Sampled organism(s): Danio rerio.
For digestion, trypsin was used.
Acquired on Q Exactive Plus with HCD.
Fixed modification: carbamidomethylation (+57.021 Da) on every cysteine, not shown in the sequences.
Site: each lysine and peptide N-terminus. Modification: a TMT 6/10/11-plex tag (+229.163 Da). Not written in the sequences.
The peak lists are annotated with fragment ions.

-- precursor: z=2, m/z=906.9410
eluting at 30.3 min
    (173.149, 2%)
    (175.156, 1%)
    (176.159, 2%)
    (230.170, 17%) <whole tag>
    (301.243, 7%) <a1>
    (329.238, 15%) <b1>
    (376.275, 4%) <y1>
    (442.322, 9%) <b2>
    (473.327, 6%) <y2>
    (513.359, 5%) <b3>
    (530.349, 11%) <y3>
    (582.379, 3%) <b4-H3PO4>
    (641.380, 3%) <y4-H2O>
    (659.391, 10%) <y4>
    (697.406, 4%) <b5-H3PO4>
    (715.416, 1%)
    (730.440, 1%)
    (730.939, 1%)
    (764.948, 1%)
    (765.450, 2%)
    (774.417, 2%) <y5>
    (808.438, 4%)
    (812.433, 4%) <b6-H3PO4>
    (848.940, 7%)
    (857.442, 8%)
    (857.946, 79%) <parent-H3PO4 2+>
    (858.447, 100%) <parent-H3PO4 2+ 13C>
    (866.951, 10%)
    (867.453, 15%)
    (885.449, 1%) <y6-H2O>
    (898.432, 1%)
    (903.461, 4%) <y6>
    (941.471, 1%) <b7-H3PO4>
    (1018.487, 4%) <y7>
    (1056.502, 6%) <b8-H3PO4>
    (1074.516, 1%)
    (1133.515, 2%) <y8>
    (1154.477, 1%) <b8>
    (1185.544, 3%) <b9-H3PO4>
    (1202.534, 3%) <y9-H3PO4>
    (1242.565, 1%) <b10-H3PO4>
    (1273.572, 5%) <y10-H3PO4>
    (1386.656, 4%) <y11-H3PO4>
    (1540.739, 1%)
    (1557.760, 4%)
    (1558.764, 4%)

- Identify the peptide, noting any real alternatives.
  VLAS[+79.9663]DDEDEGPK [secure, 99%]